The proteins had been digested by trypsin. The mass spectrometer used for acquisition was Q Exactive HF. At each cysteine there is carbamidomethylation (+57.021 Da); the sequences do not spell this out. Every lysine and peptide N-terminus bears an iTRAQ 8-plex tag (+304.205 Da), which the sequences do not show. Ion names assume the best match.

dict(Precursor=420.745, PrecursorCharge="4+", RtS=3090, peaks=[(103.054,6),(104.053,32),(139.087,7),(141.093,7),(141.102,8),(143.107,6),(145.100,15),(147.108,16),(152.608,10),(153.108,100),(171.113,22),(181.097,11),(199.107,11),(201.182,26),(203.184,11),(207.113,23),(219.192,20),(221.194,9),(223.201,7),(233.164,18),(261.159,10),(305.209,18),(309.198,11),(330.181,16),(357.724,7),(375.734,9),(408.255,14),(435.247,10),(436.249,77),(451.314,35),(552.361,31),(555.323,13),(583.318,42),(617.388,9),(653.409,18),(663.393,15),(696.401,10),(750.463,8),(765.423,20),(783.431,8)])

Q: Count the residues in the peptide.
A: 9 amino acid residues.

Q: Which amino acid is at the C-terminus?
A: It is lysine (K).

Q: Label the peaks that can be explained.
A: y1 = 451.314 | y2 = 552.361 | y3 = 653.409 | y4 = 750.463 | y4++ = 375.734 | b1 = 436.249 | b2 = 583.318 | b3 = 696.401 | b4 = 783.431 | b4-H2O = 765.423 | a1 = 408.255 | a2 = 555.323 | int. PT-CO = 171.113 | int. PT-H2O = 181.097 | int. PT = 199.107 | int. FL-CO = 233.164 | int. FL = 261.159 | imm(M) = 104.053 | whole tag = 305.209

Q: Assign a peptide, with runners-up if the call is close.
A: MFLSFPTTK
Probability correct: 99%